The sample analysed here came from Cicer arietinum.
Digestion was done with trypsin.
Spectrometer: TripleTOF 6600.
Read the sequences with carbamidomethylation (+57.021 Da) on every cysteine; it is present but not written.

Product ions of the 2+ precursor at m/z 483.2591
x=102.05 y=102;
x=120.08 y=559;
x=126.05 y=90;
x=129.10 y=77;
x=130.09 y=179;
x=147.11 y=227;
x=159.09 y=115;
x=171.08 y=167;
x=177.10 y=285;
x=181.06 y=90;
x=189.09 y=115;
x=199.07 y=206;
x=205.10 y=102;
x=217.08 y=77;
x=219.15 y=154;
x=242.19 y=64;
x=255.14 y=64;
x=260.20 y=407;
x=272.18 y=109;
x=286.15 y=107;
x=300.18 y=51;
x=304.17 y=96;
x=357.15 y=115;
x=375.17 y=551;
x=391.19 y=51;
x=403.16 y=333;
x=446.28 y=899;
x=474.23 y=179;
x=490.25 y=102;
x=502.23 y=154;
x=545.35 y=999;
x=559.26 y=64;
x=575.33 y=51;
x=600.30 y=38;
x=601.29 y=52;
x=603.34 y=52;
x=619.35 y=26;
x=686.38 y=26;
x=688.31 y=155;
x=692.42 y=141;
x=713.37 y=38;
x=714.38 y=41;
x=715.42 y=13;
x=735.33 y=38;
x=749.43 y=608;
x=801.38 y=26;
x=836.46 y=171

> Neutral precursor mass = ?
Neutral mass = 2 × (m/z − 1.00728) = 964.504 Da.

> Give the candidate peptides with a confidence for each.
ESGFVWLK 99%

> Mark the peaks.
y1 147.11
y2 260.20
y3 446.28
y4 545.35
y5 692.42
y6 749.43
y7 836.46
b2 217.08
y1-H2O 129.10
y1-NH3 130.09
y2-H2O 242.19
b2-H2O 199.07
b4-H2O 403.16
b5-H2O 502.23
b6-H2O 688.31
b7-H2O 801.38
a1 102.05
a2 189.09
int GFV 304.17
int GFVW 490.25
immonium F 120.08
immonium W 159.09

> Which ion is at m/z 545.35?
mz=545.35; ion=y4; description=the last 4 residues (VWLK), charge 1+